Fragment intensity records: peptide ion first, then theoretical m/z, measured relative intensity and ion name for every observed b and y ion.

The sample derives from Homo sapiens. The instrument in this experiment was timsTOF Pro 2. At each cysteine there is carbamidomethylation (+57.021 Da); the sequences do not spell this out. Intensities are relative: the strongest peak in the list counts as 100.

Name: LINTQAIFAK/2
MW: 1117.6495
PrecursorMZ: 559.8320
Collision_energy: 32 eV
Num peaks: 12
227.175 61 b2
341.218 73 b3
365.218 65 y3
478.302 87 y4
549.340 48 y5
570.325 54 b5
641.362 55 b6
677.398 55 y6
778.446 62 y7
892.489 100 y8
972.551 36 b9
1005.573 56 y9

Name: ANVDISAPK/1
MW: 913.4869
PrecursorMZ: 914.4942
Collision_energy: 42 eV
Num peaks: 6
315.203 76 y3
400.183 27 b4
402.235 79 y4
515.319 100 y5
600.299 42 b6
671.336 80 b7

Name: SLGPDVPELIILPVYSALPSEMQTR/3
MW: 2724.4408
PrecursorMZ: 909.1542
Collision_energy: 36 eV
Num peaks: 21
424.700 36 y7^2
481.242 74 y8^2
535.266 54 y4
569.293 76 b6
641.808 100 y11^2
664.308 19 y5
739.869 23 y13^2
751.340 43 y6
795.388 31 b8
796.411 46 y14^2
848.393 73 y7
908.472 59 b9
961.477 89 y8
1021.556 75 b10
1032.514 64 y9
1079.085 40 y19^2
1119.546 49 y10
1134.641 21 b11
1247.725 39 b12
1282.610 62 y11
1381.678 25 y12

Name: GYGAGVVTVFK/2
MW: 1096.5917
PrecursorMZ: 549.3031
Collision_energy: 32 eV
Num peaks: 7
393.250 91 y3
494.297 100 y4
593.366 56 y5
705.357 92 b8
749.456 43 y7
820.493 75 y8
877.514 97 y9

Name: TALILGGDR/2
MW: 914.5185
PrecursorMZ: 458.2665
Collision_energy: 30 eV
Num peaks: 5
404.189 86 y4
517.273 68 y5
630.357 66 y6
743.441 60 y7
814.478 100 y8